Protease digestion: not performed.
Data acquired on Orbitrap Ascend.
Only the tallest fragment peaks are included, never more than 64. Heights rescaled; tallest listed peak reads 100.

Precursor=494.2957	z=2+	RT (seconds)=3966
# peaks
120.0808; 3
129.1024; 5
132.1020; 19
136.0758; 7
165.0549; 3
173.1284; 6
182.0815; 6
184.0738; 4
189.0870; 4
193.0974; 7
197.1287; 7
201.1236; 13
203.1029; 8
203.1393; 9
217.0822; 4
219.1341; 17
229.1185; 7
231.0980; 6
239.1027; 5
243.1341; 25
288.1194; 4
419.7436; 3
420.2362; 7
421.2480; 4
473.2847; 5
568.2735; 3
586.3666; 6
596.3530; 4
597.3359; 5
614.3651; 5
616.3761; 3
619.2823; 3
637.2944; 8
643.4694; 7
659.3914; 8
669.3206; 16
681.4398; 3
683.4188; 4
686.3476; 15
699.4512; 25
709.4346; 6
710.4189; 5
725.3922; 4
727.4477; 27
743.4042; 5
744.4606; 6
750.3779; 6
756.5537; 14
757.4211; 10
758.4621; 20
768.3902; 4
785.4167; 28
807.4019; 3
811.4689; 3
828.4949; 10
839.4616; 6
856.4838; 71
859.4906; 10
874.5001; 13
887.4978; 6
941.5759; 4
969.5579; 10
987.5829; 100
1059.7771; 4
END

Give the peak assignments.
132.1020 y1 +L; 744.4606 y6; 859.4906 y7 +D; 614.3651 b5; 727.4477 b6 +I; 856.4838 b7 +E; 243.1341 y2-H2O; 421.2480 y7-H2O 2+; 596.3530 b5-H2O; 597.3359 b5-NH3; 709.4346 b6-H2O; 710.4189 b6-NH3; 839.4616 b7-NH3; 419.7436 b7-H2O 2+; 420.2362 b7-NH3 2+; 586.3666 a5; 699.4512 a6; 828.4949 a7; 987.5829 precursor

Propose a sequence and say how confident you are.
KDRLTIEL (99%)

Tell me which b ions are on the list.
b5, b6 and b7.

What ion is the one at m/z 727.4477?
m/z 727.4477 = b6; the first 6 residues (KDRLTI), charge 1+.

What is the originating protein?
Transcription initiation factor TFIID subunit 7 (TAF7, Q15545), residues 40 to 47.

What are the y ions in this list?
y1, y6 and y7.